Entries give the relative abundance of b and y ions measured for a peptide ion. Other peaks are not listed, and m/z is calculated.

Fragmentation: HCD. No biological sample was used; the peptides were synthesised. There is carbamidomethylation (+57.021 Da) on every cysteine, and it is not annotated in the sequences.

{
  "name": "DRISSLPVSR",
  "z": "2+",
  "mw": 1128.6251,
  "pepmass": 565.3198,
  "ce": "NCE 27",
  "peak_list": [[175.119, 5, "y1"], [272.135, 5, "b2"], [385.214, 2, "b7(2+)"], [385.219, 2, "b3"], [458.272, 5, "y4"], [507.806, 100, "y9(2+)"], [559.283, 1, "b5"], [571.356, 1, "y5"], [658.388, 3, "y6"], [672.367, 8, "b6"], [745.420, 7, "y7"], [858.504, 9, "y8"], [868.489, 6, "b8"], [955.521, 5, "b9"]]
}

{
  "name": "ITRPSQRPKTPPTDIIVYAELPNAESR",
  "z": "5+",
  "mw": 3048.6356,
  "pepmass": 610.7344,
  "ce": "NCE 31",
  "peak_list": [[175.119, 4, "y1"], [186.124, 1, "b3(2+)"], [215.139, 5, "b2"], [262.151, 11, "y2"], [337.167, 63, "y6(2+)"], [371.240, 1, "b3"], [391.194, 5, "y3"], [393.709, 6, "y7(2+)"], [420.246, 1, "b7(2+)"], [458.230, 2, "y8(2+)"], [462.231, 14, "y4"], [525.958, 10, "b14(3+)"], [563.653, 34, "b15(3+)"], [576.274, 25, "y5"], [601.348, 33, "b16(3+)"], [634.370, 20, "b17(3+)"], [673.326, 100, "y6"], [688.725, 5, "b18(3+)"], [712.404, 2, "b19(3+)"], [730.920, 1, "b13(2+)"], [755.418, 2, "b20(3+)"], [786.410, 4, "y7"], [788.434, 15, "b14(2+)"], [844.976, 22, "b15(2+)"], [901.518, 24, "b16(2+)"], [915.453, 3, "y8"], [951.052, 22, "b17(2+)"], [1032.584, 3, "b18(2+)"], [1068.102, 2, "b19(2+)"], [1132.624, 6, "b20(2+)"]]
}

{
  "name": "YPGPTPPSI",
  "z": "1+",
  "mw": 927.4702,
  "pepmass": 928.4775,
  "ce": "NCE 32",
  "peak_list": [[219.134, 2, "y2"], [261.123, 2, "b2"], [316.187, 9, "y3"], [318.145, 3, "b3"], [413.239, 100, "y4"], [415.198, 2, "b4"], [514.287, 1, "y5"], [516.245, 8, "b5"], [611.340, 3, "y6"], [613.298, 1, "b6"], [668.361, 6, "y7"], [710.351, 1, "b7"], [765.414, 13, "y8"], [797.383, 2, "b8"]]
}

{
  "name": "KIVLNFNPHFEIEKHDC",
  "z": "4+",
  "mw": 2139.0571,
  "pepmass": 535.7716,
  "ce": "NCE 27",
  "peak_list": [[179.048, 100, "y1"], [242.186, 6, "b2"], [280.118, 3, "y4(2+)"], [294.075, 8, "y2"], [341.255, 8, "b3"], [401.182, 5, "y6(2+)"], [431.134, 4, "y3"], [437.864, 19, "y10(3+)"], [454.339, 7, "b4"], [539.237, 6, "y8(2+)"], [559.229, 4, "y4"], [568.382, 9, "b5"], [600.611, 5, "y14(3+)"], [607.767, 15, "y9(2+)"], [633.633, 9, "y15(3+)"], [654.679, 9, "b16(3+)"], [656.293, 57, "y10(2+)"], [670.362, 8, "b11(2+)"], [688.272, 4, "y5"], [713.314, 12, "y11(2+)"], [715.450, 10, "b6"], [786.849, 12, "y12(2+)"], [829.493, 4, "b7"], [843.870, 18, "y13(2+)"], [900.412, 17, "y14(2+)"], [1077.467, 3, "y8"]]
}

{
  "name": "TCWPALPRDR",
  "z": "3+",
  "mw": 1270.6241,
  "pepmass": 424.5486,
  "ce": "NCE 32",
  "peak_list": [[175.119, 31, "y1"], [262.086, 16, "b2"], [272.154, 3, "y4(2+)"], [290.146, 7, "y2"], [328.696, 2, "y5(2+)"], [364.214, 7, "y6(2+)"], [412.741, 100, "y7(2+)"], [505.780, 40, "y8(2+)"], [543.300, 5, "y4"], [585.795, 11, "y9(2+)"], [656.384, 2, "y5"], [727.421, 4, "y6"], [824.474, 5, "y7"]]
}

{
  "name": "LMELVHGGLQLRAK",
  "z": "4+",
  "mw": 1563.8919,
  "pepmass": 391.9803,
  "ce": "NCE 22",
  "peak_list": [[147.113, 1, "y1"], [244.171, 1, "y4(2+)"], [245.132, 8, "b2"], [308.200, 2, "y5(2+)"], [327.198, 6, "y9(3+)"], [360.221, 5, "y10(3+)"], [362.197, 1, "b6(2+)"], [364.742, 1, "y6(2+)"], [374.174, 5, "b3"], [374.251, 2, "y3"], [393.253, 1, "y7(2+)"], [397.916, 7, "y11(3+)"], [419.218, 1, "b8(2+)"], [421.764, 16, "y8(2+)"], [440.930, 51, "y12(3+)"], [473.603, 1, "b13(3+)"], [484.610, 100, "y13(3+)"], [487.258, 1, "b4"], [487.335, 7, "y4"], [490.293, 39, "y9(2+)"], [539.828, 26, "y10(2+)"], [596.370, 43, "y11(2+)"], [615.394, 4, "y5"], [660.891, 32, "y12(2+)"], [728.478, 1, "y6"], [785.499, 1, "y7"], [837.429, 1, "b8"], [842.521, 3, "y8"], [979.580, 1, "y9"]]
}

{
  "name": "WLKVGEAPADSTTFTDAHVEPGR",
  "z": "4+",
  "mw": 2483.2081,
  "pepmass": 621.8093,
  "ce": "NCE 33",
  "peak_list": [[175.119, 9, "y1"], [232.140, 3, "y2"], [300.171, 18, "b2"], [329.193, 100, "y3"], [347.685, 23, "y6(2+)"], [383.204, 32, "y7(2+)"], [392.721, 7, "b7(2+)"], [428.266, 3, "b3"], [440.717, 11, "y8(2+)"], [441.248, 12, "b8(2+)"], [458.236, 62, "y4"], [476.766, 3, "b9(2+)"], [491.241, 42, "y9(2+)"], [527.334, 12, "b4"], [534.280, 6, "b10(2+)"], [557.304, 61, "y5"], [564.775, 62, "y10(2+)"], [567.601, 69, "y16(3+)"], [584.355, 6, "b5"], [615.299, 78, "y11(2+)"], [665.823, 35, "y12(2+)"], [694.363, 39, "y6"], [709.339, 42, "y13(2+)"], [713.398, 14, "b6"], [729.022, 5, "y21(3+)"], [765.400, 27, "y7"], [766.852, 46, "y14(2+)"], [784.435, 66, "b7"], [802.371, 33, "y15(2+)"], [850.897, 15, "y16(2+)"], [880.427, 23, "y8"], [952.525, 5, "b9"], [979.448, 4, "y19(2+)"], [981.475, 37, "y9"], [1067.552, 4, "b10"], [1128.543, 18, "y10"], [1229.591, 9, "y11"]]
}

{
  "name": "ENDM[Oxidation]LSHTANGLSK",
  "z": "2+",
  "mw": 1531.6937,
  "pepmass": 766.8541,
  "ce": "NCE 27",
  "peak_list": [[147.113, 25, "y1"], [234.145, 90, "y2"], [404.250, 21, "y4"], [506.155, 23, "b4"], [518.293, 20, "y5"], [587.798, 37, "y11(2+)"], [589.330, 33, "y6"], [645.311, 57, "y12(2+)"], [690.378, 47, "y7"], [702.333, 22, "y13(2+)"], [827.437, 46, "y8"], [914.469, 100, "y9"], [944.378, 21, "b8"], [1015.415, 17, "b9"], [1027.553, 26, "y10"], [1129.458, 18, "b10"], [1186.479, 23, "b11"], [1299.563, 45, "b12"], [1386.595, 19, "b13"]]
}

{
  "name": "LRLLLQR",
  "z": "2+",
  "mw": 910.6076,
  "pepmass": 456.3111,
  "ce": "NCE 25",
  "peak_list": [[175.119, 84, "y1"], [270.192, 23, "b2"], [303.178, 6, "y2"], [369.255, 5, "b6(2+)"], [383.277, 6, "b3"], [399.769, 7, "y6(2+)"], [416.262, 16, "y3"], [496.361, 17, "b4"], [529.346, 22, "y4"], [609.445, 42, "b5"], [642.430, 78, "y5"], [737.503, 100, "b6"]]
}

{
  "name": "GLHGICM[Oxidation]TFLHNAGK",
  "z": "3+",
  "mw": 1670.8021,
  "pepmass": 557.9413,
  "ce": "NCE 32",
  "peak_list": [[147.113, 20, "y1"], [171.113, 8, "b2"], [204.134, 25, "y2"], [263.640, 25, "y5(2+)"], [275.171, 16, "y3"], [308.172, 58, "b3"], [319.658, 9, "b6(2+)"], [320.182, 14, "y6(2+)"], [365.193, 27, "b4"], [389.214, 55, "y4"], [393.175, 9, "b7(2+)"], [393.716, 13, "y7(2+)"], [443.699, 8, "b8(2+)"], [478.277, 22, "b5"], [517.233, 3, "b9(2+)"], [517.758, 4, "y9(2+)"], [526.273, 100, "y5"], [597.773, 22, "y10(2+)"], [638.308, 20, "b6"], [639.357, 81, "y6"], [642.305, 10, "b11(2+)"], [654.315, 7, "y11(2+)"], [682.826, 38, "y12(2+)"], [699.326, 10, "b12(2+)"], [734.845, 5, "b13(2+)"], [751.356, 21, "y13(2+)"], [763.356, 7, "b14(2+)"], [785.343, 8, "b7"], [786.426, 43, "y7"], [886.391, 12, "b8"], [887.473, 31, "y8"], [1033.459, 7, "b9"], [1146.543, 6, "b10"], [1194.539, 5, "y10"]]
}

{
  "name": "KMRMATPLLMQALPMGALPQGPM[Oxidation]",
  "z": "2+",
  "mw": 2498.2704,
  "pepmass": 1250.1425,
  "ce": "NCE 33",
  "peak_list": [[166.053, 4, "y1"], [263.106, 23, "y2"], [320.127, 40, "y3"], [448.186, 5, "y4"], [545.239, 100, "y5"], [651.348, 2, "b11(2+)"], [658.323, 9, "y6"], [719.369, 2, "b6"], [921.485, 5, "b17(2+)"], [929.506, 2, "b8"], [978.027, 5, "b18(2+)"], [1014.475, 13, "y10"], [1042.590, 5, "b9"], [1090.582, 2, "b20(2+)"], [1301.689, 5, "b11"], [1372.726, 7, "b12"], [1485.810, 25, "b13"], [1841.962, 3, "b17"], [1955.046, 15, "b18"]]
}

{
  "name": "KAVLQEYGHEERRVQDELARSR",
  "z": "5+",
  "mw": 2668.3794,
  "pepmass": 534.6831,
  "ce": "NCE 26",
  "peak_list": [[175.119, 22, "y1"], [200.139, 21, "b2"], [299.208, 13, "b3"], [301.690, 43, "y5(2+)"], [366.212, 100, "y6(2+)"], [412.292, 22, "b4"], [462.596, 15, "y11(3+)"], [594.310, 69, "y14(3+)"], [613.317, 19, "y15(3+)"], [642.815, 18, "b11(2+)"], [646.998, 34, "b16(3+)"], [667.672, 19, "y16(3+)"], [669.393, 36, "b6"], [710.686, 26, "y17(3+)"], [753.372, 57, "y18(3+)"], [791.067, 44, "y19(3+)"]]
}

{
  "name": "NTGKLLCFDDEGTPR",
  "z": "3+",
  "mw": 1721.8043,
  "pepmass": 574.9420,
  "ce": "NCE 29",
  "peak_list": [[175.119, 10, "y1"], [216.098, 26, "b2"], [272.172, 30, "y2"], [273.119, 2, "b3"], [337.659, 3, "y6(2+)"], [373.219, 11, "y3"], [394.210, 4, "b7(2+)"], [401.214, 4, "b4"], [430.241, 100, "y4"], [468.707, 4, "y8(2+)"], [514.298, 8, "b5"], [525.258, 2, "b9(2+)"], [548.722, 14, "y9(2+)"], [559.283, 65, "y5"], [582.771, 2, "b10(2+)"], [627.382, 19, "b6"], [674.310, 84, "y6"], [725.853, 7, "y12(2+)"], [754.364, 58, "y13(2+)"], [787.413, 17, "b7"], [789.337, 77, "y7"], [804.888, 17, "y14(2+)"], [934.482, 3, "b8"], [936.406, 43, "y8"], [1049.508, 2, "b9"], [1096.436, 21, "y9"], [1164.535, 2, "b10"], [1209.521, 12, "y10"], [1322.604, 8, "y11"]]
}

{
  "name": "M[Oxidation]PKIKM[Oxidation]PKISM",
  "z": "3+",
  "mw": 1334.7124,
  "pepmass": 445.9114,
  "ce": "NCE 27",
  "peak_list": [[150.058, 86, "y1"], [237.090, 51, "y2"], [245.095, 8, "b2"], [288.165, 14, "y5(2+)"], [307.688, 11, "b5(2+)"], [350.174, 7, "y3"], [361.682, 17, "y6(2+)"], [373.190, 7, "b3"], [381.206, 25, "b6(2+)"], [482.272, 21, "y8(2+)"], [486.274, 24, "b4"], [493.780, 13, "b8(2+)"], [546.319, 16, "y9(2+)"], [550.322, 19, "b9(2+)"], [575.322, 100, "y5"], [593.838, 68, "b10(2+)"], [594.846, 54, "y10(2+)"], [614.369, 53, "b5"], [722.358, 19, "y6"]]
}